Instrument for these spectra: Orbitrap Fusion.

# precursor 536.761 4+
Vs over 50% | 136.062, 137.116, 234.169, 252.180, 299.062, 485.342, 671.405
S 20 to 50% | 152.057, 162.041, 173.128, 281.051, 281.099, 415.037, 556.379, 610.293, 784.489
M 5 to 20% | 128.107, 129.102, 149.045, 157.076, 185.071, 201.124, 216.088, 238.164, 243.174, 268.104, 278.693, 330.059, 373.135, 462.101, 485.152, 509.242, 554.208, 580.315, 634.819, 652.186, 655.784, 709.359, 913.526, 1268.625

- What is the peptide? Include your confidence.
  VTK(+8)NEEPS(ph)EEEIDAPK(+8)PK(+8)
Chance of being right: 99%
Not ruled out: none

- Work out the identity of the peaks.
  137.116 [y1-H2O], 173.128 [a2], 201.124 [b2], 234.169 [y2-H2O], 243.174 [y4^2], 252.180 [y2], 278.693 [y5^2], 373.135 [internal NEE], 485.342 [y4], 509.242 [internal K(+8)NEE], 556.379 [y5], 580.315 [b5], 652.186 [internal PS(ph)EEE], 671.405 [y6], 709.359 [b6], 784.489 [y7], 913.526 [y8]

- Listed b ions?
  b2, b5 and b6.

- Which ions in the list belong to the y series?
  y2, y4, y5, y6, y7 and y8.

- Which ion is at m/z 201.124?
  Peak at m/z 201.124, assigned b2: the first 2 residues (VT), charge 1+.

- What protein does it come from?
  Nucleolar RNA helicase 2 (DDX21, Q9NR30), residues 114 to 131.